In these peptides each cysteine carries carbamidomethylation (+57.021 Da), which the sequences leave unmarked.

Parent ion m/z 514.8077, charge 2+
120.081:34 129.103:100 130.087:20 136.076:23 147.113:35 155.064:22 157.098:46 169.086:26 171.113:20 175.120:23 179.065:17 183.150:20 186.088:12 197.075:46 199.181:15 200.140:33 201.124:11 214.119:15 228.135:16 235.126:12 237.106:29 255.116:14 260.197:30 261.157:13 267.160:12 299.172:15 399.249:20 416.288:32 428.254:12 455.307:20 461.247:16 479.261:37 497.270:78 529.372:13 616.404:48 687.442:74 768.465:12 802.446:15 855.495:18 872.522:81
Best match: (+43.01)-LGQASLGVIK, firm, 99%
Molecular formula: C45H81N13O14; Matched intensity: 52%; Cleavages seen: 8 of 9; Source protein: Nucleolar complex protein 3 homolog (NOC3L, Q8WTT2); Protein positions: 394-403; Measured neutral mass: 1027.601 Da
Annotated peaks: y1 = 147.113; y2 = 260.197; y4 = 416.288; y5 = 529.372; y6 = 616.404; y7 = 687.442; y9 = 872.522; b1 = 157.098; b2 = 214.119; y1-17 = 130.087; y8-18(2+) = 399.249; y9-17 = 855.495; y9-17(2+) = 428.254; a1 = 129.103; internal LG = 171.113; internal GQ = 186.088; internal SL = 201.124

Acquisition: Source organism: Homo sapiens. Sample conditions: run type: fraction series; strain: HEK293; material: cells; dose: 250 µg peptide; fraction: 05. Peptides were produced with trypsin as the protease. The fragments were produced by HCD.